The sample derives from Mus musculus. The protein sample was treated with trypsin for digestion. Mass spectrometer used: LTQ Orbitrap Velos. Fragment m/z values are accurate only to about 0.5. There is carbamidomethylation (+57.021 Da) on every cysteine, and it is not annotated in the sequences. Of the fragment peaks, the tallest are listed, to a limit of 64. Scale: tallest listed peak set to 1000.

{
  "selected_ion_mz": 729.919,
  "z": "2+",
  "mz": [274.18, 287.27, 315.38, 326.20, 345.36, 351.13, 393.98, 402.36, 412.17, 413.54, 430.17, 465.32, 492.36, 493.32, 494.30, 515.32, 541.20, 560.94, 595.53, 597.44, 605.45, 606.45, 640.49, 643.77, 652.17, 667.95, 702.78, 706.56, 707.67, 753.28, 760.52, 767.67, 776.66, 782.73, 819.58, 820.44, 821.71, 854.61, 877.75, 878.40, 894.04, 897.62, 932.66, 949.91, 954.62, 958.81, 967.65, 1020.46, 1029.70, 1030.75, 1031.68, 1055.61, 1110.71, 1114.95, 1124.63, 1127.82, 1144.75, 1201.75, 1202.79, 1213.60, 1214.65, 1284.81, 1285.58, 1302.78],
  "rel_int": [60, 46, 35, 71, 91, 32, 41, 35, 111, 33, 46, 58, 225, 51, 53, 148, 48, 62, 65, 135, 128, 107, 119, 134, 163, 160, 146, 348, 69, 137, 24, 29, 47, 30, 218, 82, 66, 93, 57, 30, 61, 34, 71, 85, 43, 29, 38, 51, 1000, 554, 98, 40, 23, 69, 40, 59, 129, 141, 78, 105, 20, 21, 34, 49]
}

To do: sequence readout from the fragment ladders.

Precursor m/z 729.919 at 2+ works out to 1457.823 Da neutral mass.

y series read C-terminus first; origin at water plus a proton (19.018):
y 345.36: +326.34 = perhaps Y + Y
y 492.36: +147.00 = F
y 605.45: +113.09 = L/I
y 706.56: +101.11 = T
y 819.58: +113.02 = L/I
y 932.66: +113.08 = L/I
y 1029.70: +97.04 = P
y 1144.75: +115.05 = D
y 1201.75: +57.00 = G
y 1302.78: +101.03 = T
MH+ - last y ion: 156.05 = possibly R, or G + V

b series, read from the N-terminus, starting from a proton (1.007):
b 315.38: +314.37 = possibly K/Q + W
b 430.17: +114.79 = D
b 640.49: +210.32 = possibly L/I + P
b 854.61: +214.12 = possibly D + V, or L/I + T
b 967.65: +113.04 = L/I
b 1213.60: +245.95 = possibly D + M, or F + V, or M(+15.99) + V
Subtracting water and the last b ion from MH+: 227.22 = possibly A + R, or K/Q + V, or L/I + N

b 1213.60 plus y 345.36 differs from the neutral mass plus two protons by 99.12 = V

Result: [156.05]TGDPLLTLFV[227.22], incomplete where a mass is shown. Read L as L or I.

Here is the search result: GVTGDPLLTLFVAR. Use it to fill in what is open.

The gap of 156.05 is GV, calculated 156.090.
The gap of 227.22 is AR, calculated 227.138.
Total: 1457.824 Da calculated, 1457.823 Da from the precursor.

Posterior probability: 0.99
Peak annotations: 287.27 is a4, 315.38 is b4, 345.36 is y3, 402.36 is a5, 412.17 is b5-H2O, 430.17 is b5, 492.36 is y4, 493.32 is y4 iso1, 515.32 is y9²⁺, 605.45 is y5, 640.49 is b7, 652.17 is y12²⁺, 706.56 is y6, 707.67 is y6 iso1, 819.58 is y7, 820.44 is y7 iso1, 854.61 is b9, 932.66 is y8, 967.65 is b10, 1029.70 is y9, 1030.75 is y9 iso1, 1144.75 is y10, 1201.75 is y11, 1202.79 is y11 iso1, 1213.60 is b12, 1214.65 is b12 iso1, 1302.78 is y12